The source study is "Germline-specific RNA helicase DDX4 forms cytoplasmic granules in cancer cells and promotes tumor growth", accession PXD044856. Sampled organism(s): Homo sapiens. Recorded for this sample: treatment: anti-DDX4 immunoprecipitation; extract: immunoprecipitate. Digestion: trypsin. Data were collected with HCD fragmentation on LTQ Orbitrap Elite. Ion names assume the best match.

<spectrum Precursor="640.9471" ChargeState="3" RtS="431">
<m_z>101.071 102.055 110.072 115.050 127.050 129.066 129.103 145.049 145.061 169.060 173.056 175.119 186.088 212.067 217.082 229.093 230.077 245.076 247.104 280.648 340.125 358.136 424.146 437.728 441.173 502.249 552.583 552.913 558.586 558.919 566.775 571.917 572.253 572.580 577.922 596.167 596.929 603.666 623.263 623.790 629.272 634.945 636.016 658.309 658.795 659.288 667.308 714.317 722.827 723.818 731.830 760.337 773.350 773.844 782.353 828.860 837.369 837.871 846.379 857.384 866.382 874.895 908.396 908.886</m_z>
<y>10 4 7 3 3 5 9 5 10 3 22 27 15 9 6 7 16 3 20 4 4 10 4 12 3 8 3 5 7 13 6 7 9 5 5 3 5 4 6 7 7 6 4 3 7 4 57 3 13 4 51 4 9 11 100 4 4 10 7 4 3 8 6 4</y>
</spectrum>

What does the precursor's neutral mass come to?
1919.819 Da, found by subtracting 1.00728 from the m/z and multiplying the difference by 3.

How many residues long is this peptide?
The peptide has 17 residues.

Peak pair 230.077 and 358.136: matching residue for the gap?
Subtraction gives 128.059, which matches the residue mass of glutamine (Q) (128.059).

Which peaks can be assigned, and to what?
175.119 -> y1, 280.648 -> y4 2+, 437.728 -> y7 2+, 502.249 -> y8 2+, 566.775 -> y9 2+, 623.790 -> y10 2+, 667.308 -> y11 2+, 731.830 -> y12 2+, 782.353 -> y13 2+, 846.379 -> y14 2+, 874.895 -> y15 2+, 173.056 -> b2, 230.077 -> b3, 358.136 -> b4, 658.309 -> y11-H2O 2+, 658.795 -> y11-NH3 2+, 722.827 -> y12-H2O 2+, 773.350 -> y13-H2O 2+, 773.844 -> y13-NH3 2+, 837.871 -> y14-NH3 2+, 866.382 -> y15-NH3 2+, 212.067 -> b3-H2O, 340.125 -> b4-H2O, 441.173 -> b5-H2O, 145.061 -> a2, 634.945 -> precursor-H2O 3+, 115.050 -> internal GG, 186.088 -> internal GQ, 217.082 -> internal ES, 101.071 -> immonium Q, 102.055 -> immonium E

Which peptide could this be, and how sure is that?
DGGQTESNEEGKENRDR [confident]

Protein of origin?
Ubiquitin-associated protein 2-like (UBAP2L, Q14157), residues 110 to 126.

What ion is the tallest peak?
The signal at m/z 782.353 is annotated y13 2+: the last 13 residues (TESNEEGKENRDR), charge 2+.

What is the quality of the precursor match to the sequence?
With a calculated m/z of 640.9475, the error comes to -0.6 ppm.